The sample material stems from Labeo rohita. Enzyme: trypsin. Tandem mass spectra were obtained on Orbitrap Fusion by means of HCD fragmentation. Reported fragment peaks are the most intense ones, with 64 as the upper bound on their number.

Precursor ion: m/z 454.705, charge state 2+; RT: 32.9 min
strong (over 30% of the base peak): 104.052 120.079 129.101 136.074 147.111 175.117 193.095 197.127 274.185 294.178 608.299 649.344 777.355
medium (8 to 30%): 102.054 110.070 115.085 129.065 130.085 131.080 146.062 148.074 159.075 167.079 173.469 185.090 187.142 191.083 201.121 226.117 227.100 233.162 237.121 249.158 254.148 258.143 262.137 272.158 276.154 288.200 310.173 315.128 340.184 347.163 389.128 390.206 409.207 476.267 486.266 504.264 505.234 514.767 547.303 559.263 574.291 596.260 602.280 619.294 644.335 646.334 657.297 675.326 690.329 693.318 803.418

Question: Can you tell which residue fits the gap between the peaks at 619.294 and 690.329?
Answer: Delta = 71.035; match: alanine (A) (residue mass 71.037).

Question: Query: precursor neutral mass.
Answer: A neutral mass of 907.395 Da follows from (m/z − 1.00728) × 2.

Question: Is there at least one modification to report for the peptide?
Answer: No, nothing to report.

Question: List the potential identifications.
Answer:
1. MSADDIEK, 99%

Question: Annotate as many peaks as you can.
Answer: 147.11 y1 +K; 276.15 y2 +E; 504.26 y4 +DI; 619.29 y5 +D; 690.33 y6 +A; 777.36 y7 +S; 129.10 y1-H2O; 130.09 y1-NH3; 258.14 y2-H2O; 191.08 a2; 389.13 internal SADD; 102.05 imm. E; 104.05 imm. M